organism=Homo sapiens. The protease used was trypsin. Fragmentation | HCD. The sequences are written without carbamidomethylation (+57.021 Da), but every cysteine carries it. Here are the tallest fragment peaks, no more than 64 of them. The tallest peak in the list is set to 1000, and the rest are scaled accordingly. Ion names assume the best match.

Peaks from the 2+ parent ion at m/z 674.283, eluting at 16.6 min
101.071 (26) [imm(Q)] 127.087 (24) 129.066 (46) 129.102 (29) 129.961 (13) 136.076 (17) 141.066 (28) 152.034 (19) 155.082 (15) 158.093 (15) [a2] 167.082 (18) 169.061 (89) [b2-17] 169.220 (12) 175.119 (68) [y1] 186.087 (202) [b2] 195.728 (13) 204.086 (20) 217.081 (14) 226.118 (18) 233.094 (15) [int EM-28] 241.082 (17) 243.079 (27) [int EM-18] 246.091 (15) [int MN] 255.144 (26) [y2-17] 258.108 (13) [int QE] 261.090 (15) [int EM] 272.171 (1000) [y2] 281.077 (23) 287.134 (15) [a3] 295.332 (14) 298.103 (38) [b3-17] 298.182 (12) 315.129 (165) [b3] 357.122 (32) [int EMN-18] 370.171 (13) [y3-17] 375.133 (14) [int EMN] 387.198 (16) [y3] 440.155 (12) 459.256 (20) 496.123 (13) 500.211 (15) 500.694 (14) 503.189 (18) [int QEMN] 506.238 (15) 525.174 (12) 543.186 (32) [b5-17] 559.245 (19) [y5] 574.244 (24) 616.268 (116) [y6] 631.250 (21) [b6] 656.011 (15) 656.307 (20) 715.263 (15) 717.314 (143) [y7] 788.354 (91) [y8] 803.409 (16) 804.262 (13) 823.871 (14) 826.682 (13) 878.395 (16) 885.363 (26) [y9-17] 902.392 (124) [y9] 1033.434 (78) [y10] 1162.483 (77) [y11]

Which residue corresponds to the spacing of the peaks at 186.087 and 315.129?
The residue matching the gap of 129.042 is glutamate (E), residue mass 129.043.

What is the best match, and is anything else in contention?
* GQEMNATGGDDPR: 0.99

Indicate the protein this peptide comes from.
E3 ubiquitin-protein ligase parkin (PRKN, O60260), residues 77 to 89.